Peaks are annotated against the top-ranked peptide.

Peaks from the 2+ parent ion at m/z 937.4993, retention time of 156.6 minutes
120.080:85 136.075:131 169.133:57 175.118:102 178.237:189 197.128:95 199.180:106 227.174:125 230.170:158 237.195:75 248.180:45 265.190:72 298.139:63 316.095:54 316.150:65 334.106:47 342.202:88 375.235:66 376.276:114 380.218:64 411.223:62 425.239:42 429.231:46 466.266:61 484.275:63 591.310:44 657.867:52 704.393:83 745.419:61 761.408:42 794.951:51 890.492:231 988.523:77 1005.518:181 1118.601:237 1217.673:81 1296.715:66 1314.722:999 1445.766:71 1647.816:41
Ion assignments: y(1) = 175.118, y(3) = 375.235, y(5) = 591.310, y(6) = 704.393, y(8) = 890.492, y(9) = 1005.518, y(10) = 1118.601, y(11) = 1217.673, y(12) = 1314.722, y(12)^2+ = 657.867, y(13) = 1445.766, y(15) = 1647.816, b(2) = 227.174, b(3) = 342.202, b(4) = 429.231, y(12)-H2O = 1296.715, b(4)-H2O = 411.223, a(2) = 199.180, internal-PV-CO = 169.133, internal-PV = 197.128, internal-LDS-H2O = 298.139, internal-DSM-H2O = 316.095, internal-LDS = 316.150, internal-DSM = 334.106, internal-PVLD = 425.239
Putative peptide: LLDSMPVLDSVLSESLR
Confidence: 99%
Formula: C81H140N20O28S
Calculated mass: 1872.9867 Da
Mass error: -1.4 ppm
Matched intensity: 71%
Cleavages seen: 12 of 16
Protein: Prostacyclin synthase (PTGIS, A0ABI7XVQ9)
Taxon: Felis catus

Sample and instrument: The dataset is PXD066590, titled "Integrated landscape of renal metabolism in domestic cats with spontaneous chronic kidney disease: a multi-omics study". Sample source (organism): Felis catus. Proteins were digested with trypsin. MS instrument: Orbitrap Fusion Lumos.